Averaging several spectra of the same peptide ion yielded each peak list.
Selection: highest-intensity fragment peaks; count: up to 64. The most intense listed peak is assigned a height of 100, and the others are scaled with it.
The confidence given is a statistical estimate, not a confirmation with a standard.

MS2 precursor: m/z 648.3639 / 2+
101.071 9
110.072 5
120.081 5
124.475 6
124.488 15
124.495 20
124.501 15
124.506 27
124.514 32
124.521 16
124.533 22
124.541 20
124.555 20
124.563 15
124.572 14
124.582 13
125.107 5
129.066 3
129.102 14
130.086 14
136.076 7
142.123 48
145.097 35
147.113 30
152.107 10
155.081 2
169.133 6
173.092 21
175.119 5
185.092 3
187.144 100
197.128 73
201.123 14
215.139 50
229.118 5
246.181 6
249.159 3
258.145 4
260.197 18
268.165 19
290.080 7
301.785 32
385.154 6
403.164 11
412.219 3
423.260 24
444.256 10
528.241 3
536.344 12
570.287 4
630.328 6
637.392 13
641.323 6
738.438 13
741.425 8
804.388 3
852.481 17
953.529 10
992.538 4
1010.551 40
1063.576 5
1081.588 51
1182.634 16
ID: ITAGTNTTLYLK
Match probability: 0.99
Share of listed intensity explained: 58%
Backbone bonds with an ion: 11 of 11
Source protein: Tryptophan synthase beta chain (trpB, P0A879)
Residues: 65-76
Organism: Escherichia coli
Peak identities:
internal-AG-CO 101.07
internal-AG 129.07
y1-H2O 129.10
y1-NH3 130.09
Imm-Y 136.08
internal-TA-CO 145.10
y1 147.11
internal-TA-H2O 155.08
internal-TA 173.09
a2 187.14
b2-H2O 197.13
b2 215.14
y2 260.20
b3-H2O 268.17
y3 423.26
y4 536.34
y5 637.39
b7-H2O 641.32
y6 738.44
y7 852.48
y8 953.53
y9-H2O 992.54
y9 1010.55
y10-H2O 1063.58
y10 1081.59
y11 1182.63

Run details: The sample comes from Escherichia coli. Tandem mass spectra were obtained by HCD.